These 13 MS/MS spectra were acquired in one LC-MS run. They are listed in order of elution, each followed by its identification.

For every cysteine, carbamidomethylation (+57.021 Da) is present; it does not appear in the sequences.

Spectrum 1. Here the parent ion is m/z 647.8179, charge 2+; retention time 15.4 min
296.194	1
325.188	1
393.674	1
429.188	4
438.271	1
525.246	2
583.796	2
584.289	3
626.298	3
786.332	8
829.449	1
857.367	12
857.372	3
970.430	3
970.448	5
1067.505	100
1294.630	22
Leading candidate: AGVPLACGHQER
Certainty: 99%
Modified residues: only the fixed ones | Precursor mass error: -2.7 ppm | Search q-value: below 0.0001 | Observed mass: 1293.621 Da
Marked peaks: {"y9": 1067.505, "p": 1294.630, "y7": 857.367, "y6": 786.332, "y8": 970.448, "y7 2+": 429.188, "y5": 626.298, "y10 2+": 583.796, "y9-H2O 2+": 525.246, "b4": 325.188, "b5": 438.271, "y6 2+": 393.674}

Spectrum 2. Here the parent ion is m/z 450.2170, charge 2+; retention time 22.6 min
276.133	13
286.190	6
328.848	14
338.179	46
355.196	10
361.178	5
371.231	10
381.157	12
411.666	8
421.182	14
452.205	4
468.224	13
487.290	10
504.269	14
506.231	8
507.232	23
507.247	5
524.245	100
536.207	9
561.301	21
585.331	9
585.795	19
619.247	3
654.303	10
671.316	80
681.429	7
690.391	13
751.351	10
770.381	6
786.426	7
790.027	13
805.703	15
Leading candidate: EVFGEYR
Certainty: 98%
Modified residues: none | Precursor mass error: +1.1 ppm | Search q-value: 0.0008 | Observed mass: 898.419 Da
Marked peaks: {"y4": 524.245, "y5": 671.316, "y2": 338.179, "y4-H2O": 506.231, "y6": 770.381}

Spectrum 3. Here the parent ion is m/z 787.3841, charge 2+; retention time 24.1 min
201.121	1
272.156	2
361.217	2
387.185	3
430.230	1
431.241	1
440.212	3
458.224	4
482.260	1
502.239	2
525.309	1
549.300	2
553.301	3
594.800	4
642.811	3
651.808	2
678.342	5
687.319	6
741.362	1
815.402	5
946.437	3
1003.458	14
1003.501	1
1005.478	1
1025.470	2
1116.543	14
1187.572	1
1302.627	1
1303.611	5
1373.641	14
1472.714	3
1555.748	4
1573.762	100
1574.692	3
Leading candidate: TVADAIGMHESTVSR
Certainty: 99%
Modified residues: none | Precursor mass error: -1.9 ppm | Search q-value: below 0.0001 | Observed mass: 1572.754 Da
Marked peaks: {"p": 1573.762, "y13": 1373.641, "y10": 1116.543, "y9": 1003.458, "y13 2+": 687.319, "y7": 815.402, "y6": 678.342, "b5": 458.224, "y14": 1472.714, "b5-H2O": 440.212, "b6-H2O": 553.301, "b4": 387.185, "y8": 946.437, "y12-H2O 2+": 642.811, "y12 2+": 651.808, "b10": 1025.470, "y3": 361.217, "b3": 272.156, "y5": 549.300, "y9 2+": 502.239, "a5": 430.230, "b2": 201.121, "y11": 1187.572, "y12": 1302.627, "b8-H2O": 741.362}

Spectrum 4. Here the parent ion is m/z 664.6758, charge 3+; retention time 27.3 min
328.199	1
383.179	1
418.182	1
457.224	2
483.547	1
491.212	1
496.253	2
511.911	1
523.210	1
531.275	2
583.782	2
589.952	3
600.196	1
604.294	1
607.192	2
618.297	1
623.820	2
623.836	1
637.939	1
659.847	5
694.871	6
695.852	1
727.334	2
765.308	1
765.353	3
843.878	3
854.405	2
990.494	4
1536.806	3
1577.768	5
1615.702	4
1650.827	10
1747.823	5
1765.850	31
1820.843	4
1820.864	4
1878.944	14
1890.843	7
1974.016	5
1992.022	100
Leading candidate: ILDDFAAGKAPKPGSYEGR
Certainty: 99%
Modified residues: none | Precursor mass error: -2.8 ppm | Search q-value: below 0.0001 | Observed mass: 1991.006 Da
Marked peaks: {"p": 1992.022, "y17": 1765.850, "y18": 1878.944, "y16": 1650.827, "y14 2+": 694.871, "y17-H2O": 1747.823, "y9": 990.494, "y7": 765.353, "y10 2+": 531.275, "b4": 457.224, "y7 2+": 383.179, "b5": 604.294, "AAGK internal": 328.199, "LDDF internal": 491.212, "y12 2+": 623.836}

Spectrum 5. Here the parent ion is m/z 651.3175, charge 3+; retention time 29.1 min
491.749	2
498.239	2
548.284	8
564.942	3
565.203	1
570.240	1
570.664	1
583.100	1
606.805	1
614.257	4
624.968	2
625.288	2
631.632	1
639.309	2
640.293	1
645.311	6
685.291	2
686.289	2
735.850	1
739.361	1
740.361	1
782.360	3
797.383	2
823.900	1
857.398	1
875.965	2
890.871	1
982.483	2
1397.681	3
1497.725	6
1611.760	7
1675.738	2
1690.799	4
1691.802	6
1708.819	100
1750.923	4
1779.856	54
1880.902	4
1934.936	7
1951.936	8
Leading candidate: ATAPNTWDLKDSEAYAAK
Certainty: 90%
Modified residues: none | Precursor mass error: -0.8 ppm | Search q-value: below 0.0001 | Observed mass: 1950.931 Da
Marked peaks: {"y15": 1708.819, "y16": 1779.856, "y10 2+": 548.284, "p": 1951.936, "y14": 1611.760, "y15-NH3": 1691.802, "p-H2O 3+": 645.311, "y13": 1497.725, "y17": 1880.902, "y15-H2O": 1690.799, "PNTWD internal": 614.257, "y14-H2O 2+": 797.383, "y9": 982.483, "y9 2+": 491.749, "y13-H2O 2+": 740.361, "y7": 739.361}

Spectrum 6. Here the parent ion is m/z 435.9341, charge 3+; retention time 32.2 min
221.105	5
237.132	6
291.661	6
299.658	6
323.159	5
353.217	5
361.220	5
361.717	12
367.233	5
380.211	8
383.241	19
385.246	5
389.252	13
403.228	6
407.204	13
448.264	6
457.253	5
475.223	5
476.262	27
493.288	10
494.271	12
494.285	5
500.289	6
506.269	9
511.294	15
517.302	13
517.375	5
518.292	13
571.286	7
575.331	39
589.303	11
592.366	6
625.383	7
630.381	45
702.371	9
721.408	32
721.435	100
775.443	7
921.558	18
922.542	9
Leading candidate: VVSVSIPIQHVK
Certainty: 90%
Modified residues: none | Precursor mass error: -0.9 ppm | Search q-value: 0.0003 | Observed mass: 1304.780 Da
Marked peaks: {"y6": 721.435, "PIQHV internal": 575.331, "PIQH internal": 476.262, "y3": 383.241, "y8": 921.558, "y4": 511.294, "y4-NH3": 494.271, "y4-H2O": 493.288, "b4": 385.246, "b4-H2O": 367.233, "y6 2+": 361.220}

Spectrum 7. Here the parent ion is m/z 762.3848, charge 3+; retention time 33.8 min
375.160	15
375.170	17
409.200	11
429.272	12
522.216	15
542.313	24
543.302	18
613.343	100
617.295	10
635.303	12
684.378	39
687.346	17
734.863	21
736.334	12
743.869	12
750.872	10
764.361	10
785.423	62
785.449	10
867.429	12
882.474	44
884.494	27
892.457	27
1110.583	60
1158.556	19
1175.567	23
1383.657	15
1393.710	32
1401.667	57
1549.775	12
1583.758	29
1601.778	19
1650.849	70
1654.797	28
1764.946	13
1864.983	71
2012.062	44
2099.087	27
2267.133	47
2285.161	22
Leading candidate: ADSFTLTRPDAPEVTAANPGVR
Certainty: 99%
Modified residues: none | Precursor mass error: -5.3 ppm | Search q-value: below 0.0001 | Observed mass: 2284.133 Da
Marked peaks: {"y6": 613.343, "y18": 1864.983, "y16": 1650.849, "y8": 785.423, "y11": 1110.583, "b13": 1401.667, "y17 2+": 882.474, "y19": 2012.062, "y7": 684.378, "y14": 1393.710, "b15-H2O": 1583.758, "b16-H2O": 1654.797, "y9": 884.494, "y20": 2099.087, "b8": 892.457, "y5": 542.313, "b11": 1175.567, "p": 2285.161, "b11-NH3": 1158.556, "b15": 1601.778, "b5": 522.216, "b13-H2O": 1383.657, "b6": 635.303, "b14 2+": 750.872, "b6-H2O": 617.295}

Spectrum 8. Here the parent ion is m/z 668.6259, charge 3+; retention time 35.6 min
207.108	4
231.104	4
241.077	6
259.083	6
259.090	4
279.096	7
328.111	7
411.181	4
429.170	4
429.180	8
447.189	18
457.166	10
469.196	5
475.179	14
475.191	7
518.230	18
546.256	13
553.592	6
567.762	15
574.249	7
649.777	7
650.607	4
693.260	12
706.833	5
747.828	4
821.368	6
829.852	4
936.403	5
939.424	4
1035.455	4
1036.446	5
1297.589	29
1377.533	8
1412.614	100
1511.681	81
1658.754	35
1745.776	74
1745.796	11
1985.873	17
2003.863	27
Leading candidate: EESFVDYVVDKDECNR
Certainty: 99%
Modified residues: only the fixed ones | Precursor mass error: -1.0 ppm | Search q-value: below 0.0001 | Observed mass: 2002.856 Da
Marked peaks: {"y11": 1412.614, "y12": 1511.681, "y14": 1745.776, "y13": 1658.754, "y10": 1297.589, "p": 2003.863, "y8 2+": 518.230, "y9 2+": 567.762, "b4-H2O": 475.179, "y5": 693.260, "b3-H2O": 328.111, "b5-H2O": 574.249, "DY internal": 279.096, "y6": 821.368, "y8": 1035.455, "y12-NH3 2+": 747.828, "b2": 259.090, "y6 2+": 411.181}

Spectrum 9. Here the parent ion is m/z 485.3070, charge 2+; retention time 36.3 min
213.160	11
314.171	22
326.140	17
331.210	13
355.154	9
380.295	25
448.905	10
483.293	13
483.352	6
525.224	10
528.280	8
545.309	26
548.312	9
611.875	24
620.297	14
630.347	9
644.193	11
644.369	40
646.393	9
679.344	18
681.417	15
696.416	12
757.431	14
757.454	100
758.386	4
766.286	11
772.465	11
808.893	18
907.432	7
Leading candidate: VLIVVDGVR
Certainty: 99%
Modified residues: none | Precursor mass error: -2.5 ppm | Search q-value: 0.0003 | Observed mass: 968.599 Da
Marked peaks: {"y7": 757.454, "y6": 644.369, "y5": 545.309, "y6-NH3 2+": 314.171, "y3": 331.210, "b7": 696.416, "b2": 213.160, "y5-NH3": 528.280}

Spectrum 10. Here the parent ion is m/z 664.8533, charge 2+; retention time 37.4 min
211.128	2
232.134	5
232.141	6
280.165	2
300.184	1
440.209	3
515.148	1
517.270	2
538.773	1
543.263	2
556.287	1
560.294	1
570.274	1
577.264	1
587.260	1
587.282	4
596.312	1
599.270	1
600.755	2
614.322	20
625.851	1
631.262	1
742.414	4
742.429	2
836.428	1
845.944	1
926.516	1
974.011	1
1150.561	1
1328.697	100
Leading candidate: [Gln->pyro-Glu]-QTLNFKPLGDGR
Certainty: 90%
Modified residues: cyclisation to pyroglutamate on the N-terminus | Precursor mass error: +2.7 ppm | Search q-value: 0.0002 | Observed mass: 1327.692 Da
Marked peaks: {"y6": 614.322, "y2": 232.141, "b5": 587.282, "y7": 742.414, "b4": 440.209, "y5": 517.270, "y6-H2O": 596.312}

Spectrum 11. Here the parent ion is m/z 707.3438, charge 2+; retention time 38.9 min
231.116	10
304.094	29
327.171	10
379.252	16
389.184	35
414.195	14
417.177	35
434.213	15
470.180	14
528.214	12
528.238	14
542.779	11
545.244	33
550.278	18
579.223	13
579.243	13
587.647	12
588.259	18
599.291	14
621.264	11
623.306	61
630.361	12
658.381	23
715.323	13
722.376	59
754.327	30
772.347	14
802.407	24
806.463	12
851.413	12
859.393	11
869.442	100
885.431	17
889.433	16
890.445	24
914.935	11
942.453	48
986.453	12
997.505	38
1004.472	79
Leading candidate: MGDLQFVDTM[Oxidation]IK
Certainty: 90%
Modified residues: oxidation on M10 | Precursor mass error: +3.6 ppm | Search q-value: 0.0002 | Observed mass: 1412.673 Da
Marked peaks: {"y7": 869.442, "y5": 623.306, "y6": 722.376, "y8": 997.505, "b4": 417.177, "a4": 389.184, "b5": 545.244, "b3": 304.094, "GDLQ internal": 414.195, "b5-NH3": 528.214}

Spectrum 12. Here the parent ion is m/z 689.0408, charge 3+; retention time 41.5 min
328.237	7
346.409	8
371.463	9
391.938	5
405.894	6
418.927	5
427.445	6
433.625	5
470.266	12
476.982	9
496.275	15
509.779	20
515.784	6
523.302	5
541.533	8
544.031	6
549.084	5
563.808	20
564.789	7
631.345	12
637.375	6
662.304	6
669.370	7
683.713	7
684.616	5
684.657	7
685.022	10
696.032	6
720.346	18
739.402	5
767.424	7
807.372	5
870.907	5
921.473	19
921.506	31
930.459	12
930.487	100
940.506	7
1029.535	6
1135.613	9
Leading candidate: VGPEIAVTATPVPLDTTNAAK
Certainty: 90%
Modified residues: none | Precursor mass error: -4.7 ppm | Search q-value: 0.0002 | Observed mass: 2064.101 Da
Marked peaks: {"y9": 930.487, "b10-H2O": 921.506, "y11 2+": 563.808, "y7": 720.346, "b5": 496.275, "b8": 767.424}

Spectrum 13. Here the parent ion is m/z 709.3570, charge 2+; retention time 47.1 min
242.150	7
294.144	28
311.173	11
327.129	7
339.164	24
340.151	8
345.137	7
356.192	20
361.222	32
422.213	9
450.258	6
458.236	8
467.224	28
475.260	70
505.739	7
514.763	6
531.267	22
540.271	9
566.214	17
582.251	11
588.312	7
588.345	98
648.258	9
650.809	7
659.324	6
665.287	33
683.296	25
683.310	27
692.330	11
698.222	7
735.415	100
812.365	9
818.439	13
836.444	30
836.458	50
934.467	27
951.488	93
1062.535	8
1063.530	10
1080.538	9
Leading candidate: [Gln->pyro-Glu]-QNLQDTFLNSVR
Certainty: 99%
Modified residues: cyclisation to pyroglutamate on the N-terminus | Precursor mass error: -0.2 ppm | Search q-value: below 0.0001 | Observed mass: 1416.699 Da
Marked peaks: {"y6": 735.415, "y5": 588.345, "y8": 951.488, "y4": 475.260, "y7": 836.458, "b6-H2O": 665.287, "y3": 361.222, "b4": 467.224, "y8-NH3": 934.467, "b6": 683.296, "b3": 339.164, "y9-H2O 2+": 531.267, "NLQ internal": 356.192, "y7-H2O": 818.439, "b5": 582.251, "a3": 311.173, "b7-H2O": 812.365, "y9 2+": 540.271, "y4-NH3": 458.236, "QDT-H2O internal": 327.129, "LQ internal": 242.150, "QDT internal": 345.137, "y10-NH3 2+": 588.312}

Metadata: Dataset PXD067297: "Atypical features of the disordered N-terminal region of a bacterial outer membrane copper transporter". Biological source: Caulobacter vibrioides NA1000. Recorded for this sample: strain: NA1000; medium: PYE. Protease used: trypsin. Spectrometer: timsTOF Pro.